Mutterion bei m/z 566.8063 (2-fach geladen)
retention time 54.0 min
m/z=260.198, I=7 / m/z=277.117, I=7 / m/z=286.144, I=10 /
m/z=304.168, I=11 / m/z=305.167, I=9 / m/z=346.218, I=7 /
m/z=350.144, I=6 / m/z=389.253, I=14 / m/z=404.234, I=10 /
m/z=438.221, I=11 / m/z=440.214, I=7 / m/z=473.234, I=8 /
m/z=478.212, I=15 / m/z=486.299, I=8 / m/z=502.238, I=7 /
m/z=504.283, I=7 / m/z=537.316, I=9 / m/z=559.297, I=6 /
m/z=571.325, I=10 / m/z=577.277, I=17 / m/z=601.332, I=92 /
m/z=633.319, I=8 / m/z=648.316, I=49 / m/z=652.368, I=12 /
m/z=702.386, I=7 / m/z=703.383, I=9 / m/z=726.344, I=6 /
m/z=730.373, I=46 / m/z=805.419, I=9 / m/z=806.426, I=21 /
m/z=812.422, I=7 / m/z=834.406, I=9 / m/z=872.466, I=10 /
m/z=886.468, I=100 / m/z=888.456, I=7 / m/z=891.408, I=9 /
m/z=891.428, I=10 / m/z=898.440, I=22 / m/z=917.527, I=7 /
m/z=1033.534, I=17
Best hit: VFGVEPDLTR
Reliability: very high, 99%
Mods: none
Molecular formula: C51H81N13O16
Theoretical neutral mass: 1131.5924 Da
Error: +5.0 ppm
Share of listed intensity explained: 47%
Observed mass: 1131.598 Da
Cleavage: one end was not made by the enzyme
Residues whose order the peaks leave open: L8-R10
Peak assignments: y3 (389.253); y4 (504.283); y5 (601.332); y6 (730.373); y8 (886.468); y9 (1033.534); b3 (304.168); y7-NH3 (812.422); b7-H2O (726.344)

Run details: The biological material was derived from Homo sapiens. Conditions of this sample: material: cerebral cortex; clinical group: Alzheimer disease; extract: sarkosyl-insoluble fraction. Digestion: trypsin. Measurements were performed with timsTOF Pro as the instrument.